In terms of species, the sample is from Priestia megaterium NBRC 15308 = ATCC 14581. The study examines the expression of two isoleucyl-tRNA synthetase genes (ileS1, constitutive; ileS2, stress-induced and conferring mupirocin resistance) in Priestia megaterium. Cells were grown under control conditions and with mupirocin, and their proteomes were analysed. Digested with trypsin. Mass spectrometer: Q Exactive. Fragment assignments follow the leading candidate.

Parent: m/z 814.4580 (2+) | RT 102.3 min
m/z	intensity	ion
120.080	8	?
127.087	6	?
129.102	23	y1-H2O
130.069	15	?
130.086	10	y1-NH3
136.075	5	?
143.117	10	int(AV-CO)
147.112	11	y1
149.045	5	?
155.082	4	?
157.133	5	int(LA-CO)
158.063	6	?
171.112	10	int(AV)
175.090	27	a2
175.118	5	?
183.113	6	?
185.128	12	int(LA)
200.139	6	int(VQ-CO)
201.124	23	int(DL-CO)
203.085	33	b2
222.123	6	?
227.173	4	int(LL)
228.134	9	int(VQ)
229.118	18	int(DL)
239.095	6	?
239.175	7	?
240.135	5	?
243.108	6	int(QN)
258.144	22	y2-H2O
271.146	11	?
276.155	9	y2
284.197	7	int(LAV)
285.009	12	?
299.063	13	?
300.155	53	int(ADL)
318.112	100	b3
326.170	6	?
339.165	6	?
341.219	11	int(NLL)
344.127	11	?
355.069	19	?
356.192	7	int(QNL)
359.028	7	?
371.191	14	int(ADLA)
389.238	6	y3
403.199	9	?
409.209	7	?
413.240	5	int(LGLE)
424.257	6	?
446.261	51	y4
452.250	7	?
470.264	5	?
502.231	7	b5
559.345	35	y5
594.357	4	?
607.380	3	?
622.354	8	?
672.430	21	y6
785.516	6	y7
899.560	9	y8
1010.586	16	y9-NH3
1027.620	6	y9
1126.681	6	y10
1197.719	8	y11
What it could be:
#1 MADLAVQNLLLGLEK 99%
PTMs: none
Chemical formula: C72H126N18O22S
Monoisotopic mass: 1626.9015 Da
Precursor error: -0.0 ppm
Intensity explained: 74%
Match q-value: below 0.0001
Source protein: Acetohydroxy acid isomeroreductase, catalytic domain protein (BG04_399, A0A0B6AHM7)
Location: 293-307